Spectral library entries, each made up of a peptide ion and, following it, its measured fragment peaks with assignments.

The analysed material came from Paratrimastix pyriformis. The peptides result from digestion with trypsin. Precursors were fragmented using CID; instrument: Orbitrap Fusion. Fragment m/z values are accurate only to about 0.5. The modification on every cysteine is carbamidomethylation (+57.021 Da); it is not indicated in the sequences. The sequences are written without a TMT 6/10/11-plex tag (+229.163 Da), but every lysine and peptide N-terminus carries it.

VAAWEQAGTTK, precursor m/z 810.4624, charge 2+
230.2: 208;
301.3: 194 a1;
328.3: 56;
329.2: 452 b1;
372.3: 64 a2;
376.3: 350 y1;
400.2: 627 b2;
443.3: 72 a3;
470.4: 43;
471.3: 797 b3;
472.1: 75 b3 iso1;
477.3: 314 y2;
578.3: 167 y3;
613.4: 67;
617.4: 77 y4-H2O;
629.3: 188 a4;
635.3: 905 y4;
636.5: 87 y4 iso1;
657.3: 530 b4;
658.4: 40 b4 iso1;
706.5: 731 y5;
731.6: 112;
733.5: 58;
758.3: 107;
778.3: 270;
779.4: 119;
786.4: 955 b5;
787.4: 53 b5 iso1;
788.3: 366;
792.5: 177;
801.5: 888 precursor-H2O++;
802.4: 68;
803.2: 64;
816.3: 94;
817.4: 297 y6-NH3;
834.5: 679 y6;
886.4: 69;
914.5: 669 b6;
916.0: 56;
945.6: 154 y7-H2O;
957.5: 42 a7;
963.6: 793 y7;
985.5: 653 b7;
986.7: 57 b7 iso1;
1042.6: 187 b8;
1115.6: 42 a9;
1143.6: 195 b9;
1149.8: 942 y8;
1200.6: 44;
1220.8: 623 y9;
1226.7: 124 b10-H2O;
1244.7: 148 b10;
1262.7: 73;
1273.9: 42;
1291.7: 999 y10;
1292.7: 120 y10 iso1;
1390.9: 214;
1391.9: 40;
1444.8: 82;
1461.8: 526;
1462.8: 538;
1463.7: 90;
1464.8: 114;
1465.9: 341
Posterior probability: 99%

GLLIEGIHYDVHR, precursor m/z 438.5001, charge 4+
175.1: 14 y1;
206.3: 75 y3++;
243.2: 21;
257.3: 13;
312.2: 15 y2;
313.7: 59;
332.8: 17;
370.0: 123;
372.3: 12;
375.9: 53 y9+++;
378.3: 44 b5++;
400.3: 130 b2;
401.4: 34 b2 iso1;
407.6: 13;
413.7: 282 y6++ or y10+++;
414.8: 11;
470.3: 36 y7++;
498.8: 415 y8++;
512.6: 54;
513.4: 494 b3;
514.3: 98 b3 iso1;
554.4: 223 y9-H2O++;
563.3: 999 y9++;
564.8: 23;
601.7: 14;
619.9: 271 y10++;
626.4: 100 b4;
627.4: 23 b4 iso1;
670.9: 119 b10++;
689.2: 11
Posterior probability: 99%

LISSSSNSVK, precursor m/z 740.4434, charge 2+
230.2: 271;
315.3: 205 a1;
342.5: 60;
343.3: 495 b1;
376.2: 418 y1;
377.1: 30 y1 iso1;
428.3: 82 a2;
455.2: 24;
456.3: 377 b2;
457.3: 38;
475.3: 126 y2;
515.4: 31 a3;
525.3: 26 b3-H2O;
543.3: 212 b3;
562.4: 148 y3;
612.3: 50 b4-H2O;
630.3: 141 b4;
659.3: 29;
662.2: 31;
663.0: 56;
676.3: 122 y4;
689.3: 22 a5;
699.4: 48 b5-H2O;
708.3: 117;
713.6: 33;
716.4: 37;
717.5: 151 b5;
718.6: 23 b5 iso1;
722.2: 75;
723.0: 85;
725.3: 134;
731.6: 856 precursor-H2O++;
732.8: 54;
763.4: 155 y5;
786.4: 26 b6-H2O;
804.3: 58 b6;
821.4: 24;
850.5: 224 y6;
900.3: 22;
918.5: 113 b7;
919.6: 59;
937.5: 312 y7;
938.7: 27 y7 iso1;
987.4: 39;
1005.5: 178 b8;
1006.4: 66 b8 iso1;
1007.4: 33;
1023.7: 29;
1024.6: 999 y8;
1076.6: 43 a9;
1086.6: 123 b9-H2O;
1087.7: 28;
1104.7: 276 b9;
1122.6: 77;
1137.6: 601 y9;
1138.5: 53 y9 iso1;
1250.9: 226;
1306.7: 39;
1307.8: 54;
1321.8: 127;
1322.8: 157;
1323.8: 159;
1324.8: 581;
1326.0: 328
Posterior probability: 99%

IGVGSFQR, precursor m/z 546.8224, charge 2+
175.2: 153 y1;
186.2: 31;
229.6: 42;
230.3: 465;
252.2: 27;
268.1: 51;
269.1: 57 y4++;
276.2: 60;
286.1: 83 y2-NH3;
303.2: 34 y2;
312.9: 42;
315.3: 252 a1;
343.3: 321 b1;
372.9: 50;
376.3: 28;
386.8: 34;
390.3: 28;
400.3: 172 b2;
412.6: 28;
416.2: 85;
433.2: 36 y3-NH3;
450.3: 45 y3;
471.3: 103 a3;
476.6: 66;
499.3: 303 b3;
512.1: 45;
514.7: 41;
516.0: 28;
517.1: 29;
520.7: 40;
522.7: 40;
523.7: 34;
525.6: 118;
529.0: 67;
531.6: 55;
537.8: 567 precursor-H2O++;
556.3: 144 b4;
577.2: 33 y5-NH3;
590.2: 27;
594.3: 265 y5;
615.3: 57;
625.2: 132;
643.3: 454 b5;
644.6: 31;
687.3: 30;
693.3: 106 y6;
703.3: 53;
733.4: 39 y7-NH3;
750.4: 999 y7;
762.4: 105;
772.4: 100 b6-H2O;
790.4: 356 b6;
807.5: 50;
815.3: 28;
863.5: 263;
890.5: 85 a7;
917.4: 30;
918.5: 480 b7;
920.3: 59;
934.5: 182;
935.4: 231;
936.5: 115;
937.5: 455;
938.6: 621
Posterior probability: 99%

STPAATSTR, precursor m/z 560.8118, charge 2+
175.2: 84 y1;
230.2: 163;
259.2: 54;
276.2: 29 y2;
289.2: 55 a1;
310.1: 34;
312.2: 46;
317.2: 159 b1;
328.2: 34;
329.2: 41;
346.2: 71 y3-NH3;
356.5: 44;
363.2: 24 y3;
370.7: 42;
374.1: 59;
379.7: 37;
390.2: 90 a2;
400.2: 57 b2-H2O;
405.2: 79;
414.2: 43;
418.2: 314 b2;
419.2: 24 b2 iso1;
447.0: 69;
455.7: 25;
464.4: 58;
503.4: 28;
514.7: 51;
516.8: 28;
520.7: 30;
525.6: 34;
529.9: 126;
534.2: 51;
535.2: 32;
536.9: 47;
538.7: 999;
539.6: 197;
542.8: 171;
545.7: 123;
551.8: 795 precursor-H2O++;
586.2: 158 b4;
629.2: 35;
657.3: 284 b5;
703.4: 580 y7;
714.3: 51;
740.3: 42 b6-H2O;
758.4: 265 b6;
760.3: 32;
804.3: 224 y8;
808.4: 39;
809.4: 56;
827.4: 78 b7-H2O;
845.4: 143 b7;
891.5: 198;
902.5: 40;
918.4: 36;
928.4: 71 b8-H2O;
946.6: 158 b8;
948.3: 32;
962.4: 194;
963.5: 227;
964.4: 70;
965.3: 224;
966.4: 286;
967.6: 43
Posterior probability: 99%